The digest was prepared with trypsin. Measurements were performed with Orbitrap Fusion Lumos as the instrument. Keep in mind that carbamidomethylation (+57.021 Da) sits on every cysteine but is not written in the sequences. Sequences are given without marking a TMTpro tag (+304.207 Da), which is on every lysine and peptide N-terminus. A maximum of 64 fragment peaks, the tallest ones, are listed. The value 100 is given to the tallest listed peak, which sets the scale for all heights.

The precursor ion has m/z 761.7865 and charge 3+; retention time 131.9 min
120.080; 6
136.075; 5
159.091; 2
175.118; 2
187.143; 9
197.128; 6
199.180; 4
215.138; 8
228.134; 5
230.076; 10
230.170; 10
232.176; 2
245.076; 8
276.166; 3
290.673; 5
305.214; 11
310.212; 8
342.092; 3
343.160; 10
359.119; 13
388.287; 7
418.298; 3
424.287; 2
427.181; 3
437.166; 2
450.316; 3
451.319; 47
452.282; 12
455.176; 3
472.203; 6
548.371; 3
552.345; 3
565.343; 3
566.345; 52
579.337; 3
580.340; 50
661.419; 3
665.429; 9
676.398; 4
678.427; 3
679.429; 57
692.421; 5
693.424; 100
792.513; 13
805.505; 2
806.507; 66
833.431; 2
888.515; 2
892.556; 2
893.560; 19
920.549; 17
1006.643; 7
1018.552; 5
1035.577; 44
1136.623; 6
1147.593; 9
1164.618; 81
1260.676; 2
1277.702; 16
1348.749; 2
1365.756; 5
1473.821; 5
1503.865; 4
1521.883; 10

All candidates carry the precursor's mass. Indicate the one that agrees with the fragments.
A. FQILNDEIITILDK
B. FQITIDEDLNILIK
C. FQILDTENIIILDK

The answer is A, FQILNDEIITILDK.

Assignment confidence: 99%
Interpreted peaks:
120.080 → imm F
187.143 → int(IT-CO)
197.128 → int(IT-H2O)
215.138 → int(IT)
228.134 → int(LN)
230.076 → int(ND)
245.076 → int(DE)
305.214 → tag ion
343.160 → int(LND)
359.119 → int(NDE)
424.287 → a1
451.319 → y1
452.282 → b1
472.203 → int(LNDE)
552.345 → a2
566.345 → y2
580.340 → b2
661.419 → y3-H2O
665.429 → a3
676.398 → b3-NH3
679.429 → y3
693.424 → b3
792.513 → y4
806.507 → b4
892.556 → a5
893.560 → y5
920.549 → b5
1006.643 → y6
1018.552 → b6-NH3
1035.577 → b6
1136.623 → a7
1147.593 → b7-NH3
1164.618 → b7
1260.676 → b8-NH3
1277.702 → b8
1473.821 → b10-H2O